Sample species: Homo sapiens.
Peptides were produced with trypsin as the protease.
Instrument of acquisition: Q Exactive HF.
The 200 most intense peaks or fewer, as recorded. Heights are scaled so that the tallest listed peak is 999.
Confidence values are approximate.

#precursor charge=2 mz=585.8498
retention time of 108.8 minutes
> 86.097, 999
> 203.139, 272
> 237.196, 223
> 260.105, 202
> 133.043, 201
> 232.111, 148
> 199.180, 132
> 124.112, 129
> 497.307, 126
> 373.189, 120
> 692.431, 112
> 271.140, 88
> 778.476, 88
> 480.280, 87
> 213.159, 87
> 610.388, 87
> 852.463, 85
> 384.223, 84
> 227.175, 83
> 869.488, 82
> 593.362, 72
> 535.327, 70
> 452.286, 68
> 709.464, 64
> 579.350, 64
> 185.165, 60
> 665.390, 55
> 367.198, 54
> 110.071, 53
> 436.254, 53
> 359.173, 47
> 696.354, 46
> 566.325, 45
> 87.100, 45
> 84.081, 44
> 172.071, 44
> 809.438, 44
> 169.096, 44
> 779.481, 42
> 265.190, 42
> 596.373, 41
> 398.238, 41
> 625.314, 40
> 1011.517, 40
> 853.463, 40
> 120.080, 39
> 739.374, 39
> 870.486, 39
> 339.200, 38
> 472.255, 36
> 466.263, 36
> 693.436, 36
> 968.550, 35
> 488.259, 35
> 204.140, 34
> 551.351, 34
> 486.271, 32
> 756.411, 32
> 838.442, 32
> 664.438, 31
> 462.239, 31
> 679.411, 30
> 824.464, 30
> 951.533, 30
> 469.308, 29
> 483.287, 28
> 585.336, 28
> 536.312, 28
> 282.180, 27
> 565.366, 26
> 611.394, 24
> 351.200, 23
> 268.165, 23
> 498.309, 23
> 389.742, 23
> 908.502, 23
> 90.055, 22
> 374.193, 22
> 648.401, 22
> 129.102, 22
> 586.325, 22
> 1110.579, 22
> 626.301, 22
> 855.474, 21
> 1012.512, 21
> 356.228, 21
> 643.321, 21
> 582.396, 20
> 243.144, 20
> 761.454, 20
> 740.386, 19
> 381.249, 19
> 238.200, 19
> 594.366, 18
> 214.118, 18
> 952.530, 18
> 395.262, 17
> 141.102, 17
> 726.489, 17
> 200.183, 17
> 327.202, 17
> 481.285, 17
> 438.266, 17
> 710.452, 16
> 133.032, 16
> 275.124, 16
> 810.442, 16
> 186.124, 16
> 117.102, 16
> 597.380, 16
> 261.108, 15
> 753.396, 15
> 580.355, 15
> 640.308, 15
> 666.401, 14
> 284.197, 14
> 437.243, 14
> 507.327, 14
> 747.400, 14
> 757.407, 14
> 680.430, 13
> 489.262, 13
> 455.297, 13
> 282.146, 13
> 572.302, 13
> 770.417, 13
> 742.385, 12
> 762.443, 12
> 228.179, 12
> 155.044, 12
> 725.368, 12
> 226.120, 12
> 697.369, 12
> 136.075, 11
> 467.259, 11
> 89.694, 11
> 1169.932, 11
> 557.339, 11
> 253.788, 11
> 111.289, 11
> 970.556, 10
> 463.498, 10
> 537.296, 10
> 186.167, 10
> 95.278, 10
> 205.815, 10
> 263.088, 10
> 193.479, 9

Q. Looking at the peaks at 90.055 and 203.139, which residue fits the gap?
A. Here the gap is 113.084, a match for leucine or isoleucine (L/I) with its residue mass of 113.084.

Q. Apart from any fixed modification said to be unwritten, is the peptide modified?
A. Yes. The peptide carries the following: carbamidomethylation on C8.

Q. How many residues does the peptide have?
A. 11 residues in total.

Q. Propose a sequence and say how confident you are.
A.
  LLGNVLVC[+57.0215]VLA (near certain, 99%)

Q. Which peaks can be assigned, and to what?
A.
* 86.097 = immonium L/I
* 203.139 = y2
* 260.105 = VC[+57.0215] internal
* 133.043 = immonium C(cam)
* 232.111 = VC[+57.0215]-CO internal
* 199.180 = a2
* 497.307 = b5
* 373.189 = LVC[+57.0215] internal
* 692.431 = b7-NH3
* 271.140 = GNV internal
* 480.280 = b5-NH3
* 213.159 = VL internal
* 610.388 = b6
* 852.463 = b8-NH3
* 384.223 = LGNV internal
* 227.175 = b2
* 869.488 = b8
* 593.362 = b6-NH3
* 709.464 = b7
* 185.165 = VL-CO internal
* 359.173 = VC[+57.0215]V internal
* 87.100 = immonium L/I isotope
* 172.071 = GN internal
* 398.238 = b4
* 853.463 = b8-NH3 isotope
* 870.486 = b8 isotope
* 472.255 = VLVC[+57.0215] internal
* 693.436 = b7-NH3 isotope
* 968.550 = b9
* 204.140 = y2 isotope
* 462.239 = y4
* 951.533 = b9-NH3
* 611.394 = b6 isotope
* 498.309 = b5 isotope
* 90.055 = y1
* 374.193 = LVC[+57.0215] internal isotope
* 582.396 = a6
* 594.366 = b6-NH3 isotope
* 214.118 = NV internal
* 952.530 = b9-NH3 isotope
* 200.183 = a2 isotope
* 327.202 = NVL internal
* 481.285 = b5-NH3 isotope
* 186.124 = NV-CO internal
* 261.108 = VC[+57.0215] internal isotope
* 284.197 = b3
* 228.179 = b2 isotope
* 186.167 = VL-CO internal isotope